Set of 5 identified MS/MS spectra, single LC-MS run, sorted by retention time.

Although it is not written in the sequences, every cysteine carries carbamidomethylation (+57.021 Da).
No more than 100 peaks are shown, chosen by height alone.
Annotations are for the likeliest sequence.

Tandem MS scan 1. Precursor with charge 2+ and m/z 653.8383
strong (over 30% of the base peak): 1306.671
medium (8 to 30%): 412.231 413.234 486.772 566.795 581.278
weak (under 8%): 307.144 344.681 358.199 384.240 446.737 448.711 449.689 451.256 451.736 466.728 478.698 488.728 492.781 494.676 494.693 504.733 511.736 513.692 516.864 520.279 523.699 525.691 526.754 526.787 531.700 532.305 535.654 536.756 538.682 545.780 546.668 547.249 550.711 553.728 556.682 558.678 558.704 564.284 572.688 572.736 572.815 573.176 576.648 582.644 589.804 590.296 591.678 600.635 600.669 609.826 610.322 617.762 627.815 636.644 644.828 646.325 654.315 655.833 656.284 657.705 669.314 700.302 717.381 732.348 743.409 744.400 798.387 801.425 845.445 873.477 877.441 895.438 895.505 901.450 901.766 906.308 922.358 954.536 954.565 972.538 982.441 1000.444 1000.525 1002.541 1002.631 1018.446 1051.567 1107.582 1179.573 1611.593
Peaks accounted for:
* 307.144 = y2
* 564.284 = y5
* 798.387 = y7
* 895.438 = y8
* 1051.567 = y9
* 610.322 = y11²⁺
* 412.231 = b4
* 743.409 = b7
* 901.450 = b9
* 1000.525 = b10
* 547.249 = y5-NH3
* 877.441 = y8-H2O
* 972.538 = a10
* 644.828 = precursor-H2O²⁺
* 1306.671 = precursor
Best hit: SPARPPHTGVCK (90%)

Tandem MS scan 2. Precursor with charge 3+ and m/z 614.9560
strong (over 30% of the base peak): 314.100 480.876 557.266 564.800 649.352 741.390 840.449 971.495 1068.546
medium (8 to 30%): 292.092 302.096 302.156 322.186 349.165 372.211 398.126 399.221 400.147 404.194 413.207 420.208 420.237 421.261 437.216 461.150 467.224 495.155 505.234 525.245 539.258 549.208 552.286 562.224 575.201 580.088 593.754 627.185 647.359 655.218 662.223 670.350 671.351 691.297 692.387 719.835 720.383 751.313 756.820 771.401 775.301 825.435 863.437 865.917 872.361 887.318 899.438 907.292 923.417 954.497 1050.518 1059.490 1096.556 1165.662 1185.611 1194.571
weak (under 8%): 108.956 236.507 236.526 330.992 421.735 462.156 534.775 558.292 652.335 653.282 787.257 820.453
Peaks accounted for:
* 420.208 = y4
* 557.266 = y5
* 670.350 = y6
* 741.390 = y7
* 840.449 = y8
* 971.495 = y9
* 1068.546 = y10
* 534.775 = y10²⁺
* 775.301 = b7
* 872.361 = b8
* 539.258 = y5-H2O
* 652.335 = y6-H2O
* 322.186 = internal AIH
* 437.216 = internal IHAD
* 461.150 = internal TDED
* 649.352 = internal PMVAIH
* 462.156 = internal TDED+i
* 671.351 = y6+i
Best hit: ISNTDEDPMVAIHADSK (99%)

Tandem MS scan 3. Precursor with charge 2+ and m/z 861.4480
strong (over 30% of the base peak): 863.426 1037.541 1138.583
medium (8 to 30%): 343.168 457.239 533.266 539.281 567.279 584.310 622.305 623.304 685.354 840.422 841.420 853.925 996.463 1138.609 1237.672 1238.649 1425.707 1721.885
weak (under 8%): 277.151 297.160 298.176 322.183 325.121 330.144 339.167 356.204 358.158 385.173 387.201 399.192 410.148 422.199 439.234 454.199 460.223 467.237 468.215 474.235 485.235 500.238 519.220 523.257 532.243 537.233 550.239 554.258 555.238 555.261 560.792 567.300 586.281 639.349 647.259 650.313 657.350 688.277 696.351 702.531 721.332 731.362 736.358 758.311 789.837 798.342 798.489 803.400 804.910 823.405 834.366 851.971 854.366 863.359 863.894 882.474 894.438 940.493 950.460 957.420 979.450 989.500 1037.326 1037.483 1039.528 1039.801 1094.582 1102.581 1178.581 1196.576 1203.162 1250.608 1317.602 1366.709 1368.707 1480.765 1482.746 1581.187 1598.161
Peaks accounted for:
* 322.183 = y2
* 940.493 = y7
* 1037.541 = y8
* 1138.583 = y9
* 1237.672 = y10
* 1366.709 = y11
* 1480.765 = y12
* 804.910 = y13²⁺
* 485.235 = b4
* 584.310 = b5
* 685.354 = b6
* 533.266 = y4-NH3
* 696.351 = y5-NH3
* 823.405 = y6-H2O
* 560.792 = y9-H2O²⁺
* 339.167 = b3-NH3
* 468.215 = b4-NH3
* 567.279 = b5-NH3
* 1721.885 = precursor
* 298.176 = internal VTP
Best hit: LQNEVTPVQYLDFR (99%)

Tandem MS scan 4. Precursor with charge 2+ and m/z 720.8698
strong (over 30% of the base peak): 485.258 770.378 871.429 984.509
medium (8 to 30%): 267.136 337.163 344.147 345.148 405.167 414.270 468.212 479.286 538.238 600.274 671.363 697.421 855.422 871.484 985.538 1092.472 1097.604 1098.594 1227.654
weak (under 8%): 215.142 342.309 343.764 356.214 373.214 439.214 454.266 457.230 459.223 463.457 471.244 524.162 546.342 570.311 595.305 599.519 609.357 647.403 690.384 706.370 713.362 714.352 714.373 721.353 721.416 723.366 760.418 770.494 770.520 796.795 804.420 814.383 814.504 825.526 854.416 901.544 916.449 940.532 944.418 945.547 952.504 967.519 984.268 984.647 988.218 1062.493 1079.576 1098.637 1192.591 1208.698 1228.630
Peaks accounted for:
* 485.258 = y3
* 600.274 = y4
* 713.362 = y5
* 770.378 = y6
* 871.429 = y7
* 984.509 = y8
* 1097.604 = y9
* 344.147 = b3
* 457.230 = b4
* 570.311 = b5
* 671.363 = b6
* 854.416 = y7-NH3
* 1079.576 = y9-H2O
* 439.214 = b4-H2O
* 345.148 = b3+i
Best hit: DVEILTGLDFYR (95%)

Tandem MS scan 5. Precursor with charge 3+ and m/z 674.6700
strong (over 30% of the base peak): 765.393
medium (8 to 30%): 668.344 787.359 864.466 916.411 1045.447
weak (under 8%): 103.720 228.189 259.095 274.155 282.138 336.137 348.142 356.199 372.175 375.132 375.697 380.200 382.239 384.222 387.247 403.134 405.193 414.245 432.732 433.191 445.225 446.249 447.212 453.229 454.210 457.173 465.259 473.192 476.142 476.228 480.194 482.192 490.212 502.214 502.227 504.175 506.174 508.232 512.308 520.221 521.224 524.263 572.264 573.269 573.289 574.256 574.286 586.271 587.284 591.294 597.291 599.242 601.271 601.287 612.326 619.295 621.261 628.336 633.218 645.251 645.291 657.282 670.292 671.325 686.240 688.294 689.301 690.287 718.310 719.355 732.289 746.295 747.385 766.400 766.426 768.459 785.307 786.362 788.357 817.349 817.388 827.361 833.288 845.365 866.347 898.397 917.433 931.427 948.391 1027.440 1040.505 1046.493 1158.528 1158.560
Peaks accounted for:
* 668.344 = y6
* 765.393 = y7
* 864.466 = y8
* 432.732 = y8²⁺
* 688.294 = b6
* 787.359 = b7
* 916.411 = b8
* 1045.447 = b9
* 1158.528 = b10
* 446.249 = y4-H2O
* 747.385 = y7-H2O
* 670.292 = b6-H2O
* 898.397 = b8-H2O
* 1027.440 = b9-H2O
* 336.137 = internal GFM
* 372.175 = internal EEL
* 375.132 = internal VCD
* 433.191 = internal PGFM
* 502.227 = internal ELVC
* 504.175 = internal CDVE
* 520.221 = internal PGFMS
* 766.400 = y7+i
* 788.357 = b7+i
Best hit: AELVCDVEELVPGFMSVK (90%)

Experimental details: Proteolytic enzyme: trypsin. Instrument | timsTOF Pro.